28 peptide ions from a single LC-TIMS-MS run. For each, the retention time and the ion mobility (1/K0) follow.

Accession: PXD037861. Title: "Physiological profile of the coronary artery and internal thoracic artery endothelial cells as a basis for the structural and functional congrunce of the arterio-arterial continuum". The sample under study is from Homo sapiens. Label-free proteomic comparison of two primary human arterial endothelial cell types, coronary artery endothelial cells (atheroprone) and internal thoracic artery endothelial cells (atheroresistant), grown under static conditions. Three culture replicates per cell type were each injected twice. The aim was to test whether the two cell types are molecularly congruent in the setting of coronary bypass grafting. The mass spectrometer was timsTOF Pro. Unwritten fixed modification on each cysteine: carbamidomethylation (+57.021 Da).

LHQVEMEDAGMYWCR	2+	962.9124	20.6	1.121
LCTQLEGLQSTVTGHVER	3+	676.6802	24.0	0.951
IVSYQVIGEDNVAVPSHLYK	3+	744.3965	26.8	0.984
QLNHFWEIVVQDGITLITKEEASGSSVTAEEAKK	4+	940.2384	46.6	1.162
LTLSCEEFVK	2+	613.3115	22.4	0.934
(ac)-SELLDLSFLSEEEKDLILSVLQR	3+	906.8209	47.4	1.125
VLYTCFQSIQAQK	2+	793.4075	22.8	1.049
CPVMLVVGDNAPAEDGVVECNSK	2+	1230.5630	26.4	1.264
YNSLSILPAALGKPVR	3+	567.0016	29.1	0.902
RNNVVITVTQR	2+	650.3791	12.0	0.951
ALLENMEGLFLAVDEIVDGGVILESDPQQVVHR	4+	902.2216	47.5	1.141
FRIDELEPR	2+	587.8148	21.4	0.921
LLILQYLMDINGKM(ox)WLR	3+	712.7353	46.6	0.995
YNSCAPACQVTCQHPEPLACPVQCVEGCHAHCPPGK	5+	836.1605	18.7	1.042
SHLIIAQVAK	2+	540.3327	14.3	0.908
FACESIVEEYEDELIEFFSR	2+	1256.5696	47.2	1.270
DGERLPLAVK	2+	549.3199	16.3	0.900
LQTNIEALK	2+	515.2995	16.6	0.886
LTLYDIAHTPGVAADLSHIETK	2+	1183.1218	33.2	1.270
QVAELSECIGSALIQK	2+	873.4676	29.0	1.118
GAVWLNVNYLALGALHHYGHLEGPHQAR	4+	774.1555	34.8	1.007
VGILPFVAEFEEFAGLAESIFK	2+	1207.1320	48.0	1.275
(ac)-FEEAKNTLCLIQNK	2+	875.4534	30.2	1.110
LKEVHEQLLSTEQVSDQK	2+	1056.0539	14.4	1.219
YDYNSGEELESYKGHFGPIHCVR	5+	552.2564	21.4	0.865
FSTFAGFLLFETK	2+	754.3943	42.4	1.037
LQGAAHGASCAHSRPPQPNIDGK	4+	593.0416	8.6	0.912
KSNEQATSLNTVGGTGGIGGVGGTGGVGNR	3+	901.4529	17.8	0.979